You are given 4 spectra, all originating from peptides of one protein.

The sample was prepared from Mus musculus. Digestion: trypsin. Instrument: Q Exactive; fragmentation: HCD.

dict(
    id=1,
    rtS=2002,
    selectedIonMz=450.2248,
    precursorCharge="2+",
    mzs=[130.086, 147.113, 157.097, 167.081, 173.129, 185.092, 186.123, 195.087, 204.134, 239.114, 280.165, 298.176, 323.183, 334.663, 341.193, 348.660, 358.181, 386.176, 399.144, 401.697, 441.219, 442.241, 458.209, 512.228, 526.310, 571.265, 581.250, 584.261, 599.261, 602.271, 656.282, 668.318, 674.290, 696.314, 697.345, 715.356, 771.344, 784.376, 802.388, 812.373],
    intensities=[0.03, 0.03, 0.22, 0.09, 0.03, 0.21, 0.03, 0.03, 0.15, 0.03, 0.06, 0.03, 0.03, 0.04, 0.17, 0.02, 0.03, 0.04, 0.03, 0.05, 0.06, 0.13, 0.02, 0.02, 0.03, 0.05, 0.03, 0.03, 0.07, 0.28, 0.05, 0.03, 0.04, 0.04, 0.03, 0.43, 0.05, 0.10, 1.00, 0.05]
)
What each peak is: 130.086 (y1-NH3) | 147.113 (y1) | 157.097 (a2) | 167.081 (b2-H2O) | 185.092 (b2) | 186.123 (y2-H2O) | 195.087 (int(HG)) | 204.134 (y2) | 239.114 (int(TH)) | 280.165 (b3-H2O) | 298.176 (b3) | 323.183 (y3-H2O) | 341.193 (y3) | 348.660 (b6++) | 358.181 (y6++) | 399.144 (int(C(+57.02)TH)) | 401.697 (y7++) | 441.219 (precursor-H2O++) | 442.241 (y4) | 458.209 (b4) | 512.228 (int(LC(+57.02)TH)) | 584.261 (y5-H2O) | 602.271 (y5) | 668.318 (a6) | 696.314 (b6) | 697.345 (y6-H2O) | 715.356 (y6) | 784.376 (y7-H2O) | 802.388 (y7)
Top hit: PSLC(+57.02)THGK
Reliability: 99%

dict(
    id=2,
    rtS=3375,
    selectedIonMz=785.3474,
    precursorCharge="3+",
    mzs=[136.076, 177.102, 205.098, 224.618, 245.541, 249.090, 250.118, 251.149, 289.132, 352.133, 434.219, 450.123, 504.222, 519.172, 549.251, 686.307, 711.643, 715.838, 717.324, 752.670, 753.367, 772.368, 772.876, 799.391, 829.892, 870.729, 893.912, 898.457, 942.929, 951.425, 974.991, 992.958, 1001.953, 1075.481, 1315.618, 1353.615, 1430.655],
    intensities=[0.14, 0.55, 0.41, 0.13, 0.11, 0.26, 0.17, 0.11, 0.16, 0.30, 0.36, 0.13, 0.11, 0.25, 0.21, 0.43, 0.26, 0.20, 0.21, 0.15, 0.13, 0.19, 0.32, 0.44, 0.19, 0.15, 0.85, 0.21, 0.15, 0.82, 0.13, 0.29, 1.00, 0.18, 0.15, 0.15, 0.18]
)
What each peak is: 177.102 (a2) | 205.098 (b2) | 249.090 (int(M(+15.99)T)) | 251.149 (int(IH)) | 289.132 (int(C(+57.02)K)) | 352.133 (b3) | 434.219 (y3) | 549.251 (y4) | 686.307 (y5) | 715.838 (y11++) | 772.368 (y12++) | 772.876 (y12++ iso1) | 799.391 (y6) | 829.892 (y13++) | 893.912 (y15++) | 898.457 (y7) | 942.929 (y16-NH3++) | 951.425 (y16++) | 992.958 (y17-H2O++) | 1001.953 (y17++) | 1075.481 (y18++) | 1315.618 (y10) | 1430.655 (y11)
Top hit: GFM(+15.99)TN(+0.98)GADIDEC(+57.02)KVIHDVC(+57.02)R
Reliability: 99%

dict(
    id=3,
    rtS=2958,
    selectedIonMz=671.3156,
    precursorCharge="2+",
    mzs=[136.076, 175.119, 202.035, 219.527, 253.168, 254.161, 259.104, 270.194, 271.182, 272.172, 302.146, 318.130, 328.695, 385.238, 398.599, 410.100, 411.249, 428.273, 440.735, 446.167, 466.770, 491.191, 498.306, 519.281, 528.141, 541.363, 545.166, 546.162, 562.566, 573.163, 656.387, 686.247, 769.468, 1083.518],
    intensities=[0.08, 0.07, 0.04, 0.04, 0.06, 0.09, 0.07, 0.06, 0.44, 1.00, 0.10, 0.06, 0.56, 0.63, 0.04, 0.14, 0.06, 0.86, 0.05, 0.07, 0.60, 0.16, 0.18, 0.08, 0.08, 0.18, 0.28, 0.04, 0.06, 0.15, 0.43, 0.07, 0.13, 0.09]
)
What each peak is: 136.076 (Y immonium) | 175.119 (y1) | 254.161 (y2-H2O) | 259.104 (b3) | 270.194 (int(IR)) | 272.172 (y2) | 328.695 (y5++) | 385.238 (y6++) | 410.100 (b4) | 411.249 (y3-NH3) | 428.273 (y3) | 466.770 (y7++) | 498.306 (int(LDIR)) | 541.363 (y4) | 545.166 (a5) | 573.163 (b5) | 656.387 (y5) | 686.247 (b6) | 769.468 (y6) | 1083.518 (y8)
Top hit: SGNC(+47.98)YLDIRPR
Reliability: 90%

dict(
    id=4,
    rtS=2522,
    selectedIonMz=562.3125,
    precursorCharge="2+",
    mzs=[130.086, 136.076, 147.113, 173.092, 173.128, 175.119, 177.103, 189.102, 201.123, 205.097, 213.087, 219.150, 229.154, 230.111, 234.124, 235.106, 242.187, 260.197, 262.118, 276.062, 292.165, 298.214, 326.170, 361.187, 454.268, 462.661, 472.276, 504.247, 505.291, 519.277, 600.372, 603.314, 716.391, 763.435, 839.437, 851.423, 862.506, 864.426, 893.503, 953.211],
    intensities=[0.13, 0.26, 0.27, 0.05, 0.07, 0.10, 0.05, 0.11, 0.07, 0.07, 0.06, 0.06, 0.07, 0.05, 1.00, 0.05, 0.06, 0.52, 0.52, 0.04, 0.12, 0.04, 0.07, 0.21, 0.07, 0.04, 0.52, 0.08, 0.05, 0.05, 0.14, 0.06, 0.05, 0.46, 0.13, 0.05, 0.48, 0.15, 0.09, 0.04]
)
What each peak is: 130.086 (y1-NH3) | 136.076 (Y immonium) | 147.113 (y1) | 213.087 (int(PD)) | 234.124 (a2) | 242.187 (y2-H2O) | 260.197 (y2) | 262.118 (b2) | 292.165 (int(YK)) | 326.170 (int(PDL)) | 361.187 (b3) | 454.268 (y4-H2O) | 472.276 (y4) | 504.247 (int(YKPD)) | 505.291 (y8++) | 600.372 (y5) | 763.435 (y6) | 862.506 (y7) | 864.426 (b7)
Top hit: (+57.02)-GFVYKPDLK
Reliability: 90%

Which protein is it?
Fibrillin-1 (Fbn1, Q61554).